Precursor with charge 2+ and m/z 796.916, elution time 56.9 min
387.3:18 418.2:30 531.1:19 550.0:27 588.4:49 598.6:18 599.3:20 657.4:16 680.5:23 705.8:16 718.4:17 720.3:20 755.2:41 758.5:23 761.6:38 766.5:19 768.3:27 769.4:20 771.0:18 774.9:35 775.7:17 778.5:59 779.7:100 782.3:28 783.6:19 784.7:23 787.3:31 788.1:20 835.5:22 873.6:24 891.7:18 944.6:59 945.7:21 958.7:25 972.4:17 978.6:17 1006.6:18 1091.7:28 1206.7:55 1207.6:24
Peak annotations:
387.3 b4
418.2 y4
588.4 y6
720.3 b7
758.5 y8
835.5 b8
873.6 y9
944.6 y10
945.7 y10 13C
1091.7 y11
1206.7 y12
1207.6 y12 13C
Possible peptides:
1) DTAVDFAN(deam)GLGLGLTK - high, 99%
Elemental formula: C70H113N17O25
Bonds covered: 7 of 15
Protein: Penicillin-binding protein 1A/1B (ponA, P39793)
Location: 461-476
Taxon: Bacillus subtilis
Observed mass: 1591.817 Da
Residues whose order the peaks leave open: D1-V4, G9-L10, G11-L12, G13-K16

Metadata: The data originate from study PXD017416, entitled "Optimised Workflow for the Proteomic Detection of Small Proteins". Organism of origin: Bacillus subtilis subsp. subtilis str. 168. Digestion of the proteins employed trypsin. The fragments were produced by CID. MS2 resolution: low (0.5 m/z tolerance).